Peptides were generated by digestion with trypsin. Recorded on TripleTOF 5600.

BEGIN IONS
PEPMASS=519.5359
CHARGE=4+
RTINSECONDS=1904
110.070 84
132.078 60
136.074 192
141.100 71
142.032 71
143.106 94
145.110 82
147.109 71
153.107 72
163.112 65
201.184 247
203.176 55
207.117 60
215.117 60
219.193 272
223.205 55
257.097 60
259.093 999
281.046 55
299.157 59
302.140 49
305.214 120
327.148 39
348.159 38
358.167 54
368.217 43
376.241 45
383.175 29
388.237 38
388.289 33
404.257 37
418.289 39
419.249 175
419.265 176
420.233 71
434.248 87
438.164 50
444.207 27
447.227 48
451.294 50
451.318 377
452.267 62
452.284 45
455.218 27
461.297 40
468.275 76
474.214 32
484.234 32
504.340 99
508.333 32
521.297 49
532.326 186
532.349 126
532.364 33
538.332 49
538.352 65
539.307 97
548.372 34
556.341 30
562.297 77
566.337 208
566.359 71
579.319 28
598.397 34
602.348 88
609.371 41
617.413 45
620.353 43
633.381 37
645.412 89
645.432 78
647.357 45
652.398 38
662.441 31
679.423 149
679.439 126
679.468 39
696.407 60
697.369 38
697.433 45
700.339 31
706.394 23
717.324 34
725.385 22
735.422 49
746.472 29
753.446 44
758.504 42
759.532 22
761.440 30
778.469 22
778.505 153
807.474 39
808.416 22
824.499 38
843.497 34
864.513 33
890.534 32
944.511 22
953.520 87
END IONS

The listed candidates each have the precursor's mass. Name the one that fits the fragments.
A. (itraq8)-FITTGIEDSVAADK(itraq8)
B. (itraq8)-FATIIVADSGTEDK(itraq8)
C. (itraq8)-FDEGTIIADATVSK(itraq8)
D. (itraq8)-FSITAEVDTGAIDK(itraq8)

D - (itraq8)-FSITAEVDTGAIDK(itraq8).

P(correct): 99%
Assigned peaks: 451.32: y_1, 566.34: y_2, 679.42: y_3, 305.21: whole tag, 539.31: b_2, 953.52: b_6, 735.42: b_4-H2O, 521.30: b_2-H2O, 452.28: b_1, 753.45: b_4, 807.47: y_5, 824.50: b_5, 652.40: b_3, 404.26: y_5++, 890.53: y_6-H2O